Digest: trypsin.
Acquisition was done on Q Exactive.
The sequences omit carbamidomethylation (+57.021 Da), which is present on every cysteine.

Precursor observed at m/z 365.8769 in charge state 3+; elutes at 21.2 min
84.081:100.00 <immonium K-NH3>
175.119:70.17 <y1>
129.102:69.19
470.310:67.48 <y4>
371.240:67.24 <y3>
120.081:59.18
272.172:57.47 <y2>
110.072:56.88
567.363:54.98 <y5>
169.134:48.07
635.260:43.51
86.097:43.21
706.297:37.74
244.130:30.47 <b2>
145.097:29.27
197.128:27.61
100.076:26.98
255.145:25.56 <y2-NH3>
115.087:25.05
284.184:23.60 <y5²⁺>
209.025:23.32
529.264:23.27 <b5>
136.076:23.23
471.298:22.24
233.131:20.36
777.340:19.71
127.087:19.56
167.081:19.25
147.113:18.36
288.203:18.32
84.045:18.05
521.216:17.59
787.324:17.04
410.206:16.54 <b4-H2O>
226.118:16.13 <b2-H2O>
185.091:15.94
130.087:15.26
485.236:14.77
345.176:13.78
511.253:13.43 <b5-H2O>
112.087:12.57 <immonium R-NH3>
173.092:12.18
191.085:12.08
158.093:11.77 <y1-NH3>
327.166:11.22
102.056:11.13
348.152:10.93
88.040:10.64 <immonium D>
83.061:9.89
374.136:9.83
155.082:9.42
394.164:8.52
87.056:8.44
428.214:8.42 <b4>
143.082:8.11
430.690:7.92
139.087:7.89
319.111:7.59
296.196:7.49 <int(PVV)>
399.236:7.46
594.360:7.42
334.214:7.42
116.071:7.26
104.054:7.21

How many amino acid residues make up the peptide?
Number of residues: 10.

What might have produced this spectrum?
KDPSTPVVPR
Match confidence: 0.99